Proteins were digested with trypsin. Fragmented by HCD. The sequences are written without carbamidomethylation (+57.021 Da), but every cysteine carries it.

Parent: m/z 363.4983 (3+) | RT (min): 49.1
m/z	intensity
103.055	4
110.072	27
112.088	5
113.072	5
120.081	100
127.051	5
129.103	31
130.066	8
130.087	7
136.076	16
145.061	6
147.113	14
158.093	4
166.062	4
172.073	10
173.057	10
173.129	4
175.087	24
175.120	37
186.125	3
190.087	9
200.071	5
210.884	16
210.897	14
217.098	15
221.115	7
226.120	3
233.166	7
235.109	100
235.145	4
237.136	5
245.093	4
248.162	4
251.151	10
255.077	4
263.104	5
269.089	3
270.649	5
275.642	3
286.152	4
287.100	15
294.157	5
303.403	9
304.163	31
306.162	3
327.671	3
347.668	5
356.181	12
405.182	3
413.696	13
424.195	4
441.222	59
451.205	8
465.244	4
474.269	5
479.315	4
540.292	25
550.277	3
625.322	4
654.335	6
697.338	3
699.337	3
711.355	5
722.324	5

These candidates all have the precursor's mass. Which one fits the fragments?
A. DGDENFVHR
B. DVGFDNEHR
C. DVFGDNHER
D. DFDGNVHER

Answer: D (DFDGNVHER).

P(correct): 0.99
Peaks accounted for:
imm H 110.072
imm R-NH3 112.088
imm F 120.081
int. DG-CO 145.061
y(1)-NH3 158.093
int. GN 172.073
int. DG 173.057
y(1) 175.120
y(3)²⁺ 221.115
a(2) 235.109
int. VH 237.136
b(2)-H2O 245.093
b(2) 263.104
y(4)²⁺ 270.649
y(2)-H2O 286.152
int. DGN 287.100
y(2) 304.163
y(5)²⁺ 327.671
y(6)-NH3²⁺ 347.668
y(6)²⁺ 356.181
y(7)-NH3²⁺ 405.182
y(7)²⁺ 413.696
y(3)-NH3 424.195
y(3) 441.222
y(4) 540.292
y(5) 654.335
y(6) 711.355